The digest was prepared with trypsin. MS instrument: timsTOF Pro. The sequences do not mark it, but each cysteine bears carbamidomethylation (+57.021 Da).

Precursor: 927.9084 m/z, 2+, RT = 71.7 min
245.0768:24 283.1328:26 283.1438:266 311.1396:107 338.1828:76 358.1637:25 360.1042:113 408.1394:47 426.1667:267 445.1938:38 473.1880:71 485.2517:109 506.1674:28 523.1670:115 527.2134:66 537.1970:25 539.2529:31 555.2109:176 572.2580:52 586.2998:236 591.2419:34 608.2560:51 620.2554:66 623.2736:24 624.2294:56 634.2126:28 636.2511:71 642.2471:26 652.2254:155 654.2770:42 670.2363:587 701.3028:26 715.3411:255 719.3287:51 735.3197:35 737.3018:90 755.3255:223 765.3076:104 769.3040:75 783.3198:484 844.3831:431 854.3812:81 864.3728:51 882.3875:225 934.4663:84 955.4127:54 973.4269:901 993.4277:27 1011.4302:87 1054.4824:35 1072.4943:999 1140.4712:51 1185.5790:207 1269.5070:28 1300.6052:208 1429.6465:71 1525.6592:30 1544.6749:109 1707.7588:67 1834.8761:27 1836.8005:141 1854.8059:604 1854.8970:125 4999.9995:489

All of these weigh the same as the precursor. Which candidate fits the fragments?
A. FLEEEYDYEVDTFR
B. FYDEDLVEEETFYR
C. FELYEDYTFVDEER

Best fit: B

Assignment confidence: high, 99%
Peak assignments: 245.0768 int. DE, 283.1438 a2, 311.1396 b2, 338.1828 y2, 358.1637 int. EDL, 360.1042 int. DED, 408.1394 int. YDE, 426.1667 b3, 473.1880 int. DEDL, 485.2517 y3, 523.1670 int. YDED, 527.2134 a4, 537.1970 b4-H2O, 555.2109 b4, 586.2998 y4, 652.2254 b5-H2O, 670.2363 b5, 715.3411 y5, 755.3255 a6, 765.3076 b6-H2O, 783.3198 b6, 844.3831 y6, 854.3812 y13(2+), 864.3728 b7-H2O, 882.3875 b7, 955.4127 y7-H2O, 973.4269 y7, 993.4277 b8-H2O, 1011.4302 b8, 1054.4824 y8-H2O, 1072.4943 y8, 1140.4712 b9, 1185.5790 y9, 1269.5070 b10, 1300.6052 y10, 1429.6465 y11, 1544.6749 y12, 1854.8059 prec